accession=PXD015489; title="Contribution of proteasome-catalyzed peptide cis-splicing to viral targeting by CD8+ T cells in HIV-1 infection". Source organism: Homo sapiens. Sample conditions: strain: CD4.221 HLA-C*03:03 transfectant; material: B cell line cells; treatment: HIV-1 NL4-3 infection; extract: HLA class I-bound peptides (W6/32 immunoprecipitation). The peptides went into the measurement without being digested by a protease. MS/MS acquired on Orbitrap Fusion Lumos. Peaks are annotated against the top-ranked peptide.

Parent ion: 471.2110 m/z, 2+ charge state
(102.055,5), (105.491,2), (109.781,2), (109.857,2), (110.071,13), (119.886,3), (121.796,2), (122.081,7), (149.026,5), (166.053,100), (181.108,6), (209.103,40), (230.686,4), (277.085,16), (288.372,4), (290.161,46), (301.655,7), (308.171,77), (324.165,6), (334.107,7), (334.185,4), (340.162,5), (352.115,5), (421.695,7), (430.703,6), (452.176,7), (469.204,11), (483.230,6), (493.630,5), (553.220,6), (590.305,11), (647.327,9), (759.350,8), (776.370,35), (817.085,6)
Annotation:
immonium E 102.055
immonium H 110.071
y1 166.053
a2 181.108
b2 209.103
y2-H2O 277.085
b3-H2O 290.161
b3 308.171
b7++ 324.165
y3-H2O 334.107
internal PANG 340.162
y3 352.115
internal PANGE 469.204
b6 590.305
b7 647.327
b8-NH3 759.350
b8 776.370
Proposed peptide: HAVPANGEM[Oxidation]
Match confidence: confident, 99%
Alternative assignments: -
Precursor mass error: +0.2 ppm | Bond coverage: 5 of 8 | Protein: Tumor protein p73 (TP73, O15350) | Protein positions: 458-466 | Protein's organism: Homo sapiens | Stretches of unproven order: H1-A2, P4-N6